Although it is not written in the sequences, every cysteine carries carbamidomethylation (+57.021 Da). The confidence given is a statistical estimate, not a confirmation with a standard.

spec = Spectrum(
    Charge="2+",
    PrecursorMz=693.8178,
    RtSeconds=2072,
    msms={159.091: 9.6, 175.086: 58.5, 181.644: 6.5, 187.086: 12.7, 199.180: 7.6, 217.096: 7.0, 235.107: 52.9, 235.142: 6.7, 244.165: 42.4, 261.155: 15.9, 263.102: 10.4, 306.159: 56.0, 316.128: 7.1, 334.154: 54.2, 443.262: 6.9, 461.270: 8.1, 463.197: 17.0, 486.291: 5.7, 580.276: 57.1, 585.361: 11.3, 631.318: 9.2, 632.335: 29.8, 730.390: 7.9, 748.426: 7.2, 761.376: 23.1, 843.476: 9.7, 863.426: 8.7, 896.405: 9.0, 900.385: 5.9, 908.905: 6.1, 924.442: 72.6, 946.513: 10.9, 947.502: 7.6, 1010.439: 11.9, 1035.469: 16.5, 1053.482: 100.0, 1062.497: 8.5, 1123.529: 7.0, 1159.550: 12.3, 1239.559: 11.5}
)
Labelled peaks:
  261.16 y2 +NK
  461.27 y4 +SI
  632.34 y6 +GN
  761.38 y7 +E
  924.44 y8 +Y
  1053.48 y9 +E
  1239.56 y10 +W
  334.15 b2 +FW
  463.20 b3 +E
  443.26 y4-H2O
  1035.47 y9-H2O
  306.16 a2
  316.13 internal WE
  159.09 imm(W)
Interpretation: FWEYEGNSINK - 99%
Mods: none; Molecular formula: C64H87N15O20; Mass error: -3.0 ppm; Protein match: Protein disulfide-isomerase MPD1 (MPD1, Q12404); Protein positions: 257-267; Protein's organism: Saccharomyces cerevisiae

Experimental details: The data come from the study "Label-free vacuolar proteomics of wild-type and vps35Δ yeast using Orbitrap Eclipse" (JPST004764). Sample species: Saccharomyces cerevisiae. Sample details: strain: BY4741; material: isolated vacuoles; genotype: vps35 deletion; time: stationary phase. Proteins were digested with trypsin. Tandem mass spectra were obtained on Orbitrap Eclipse by means of HCD fragmentation.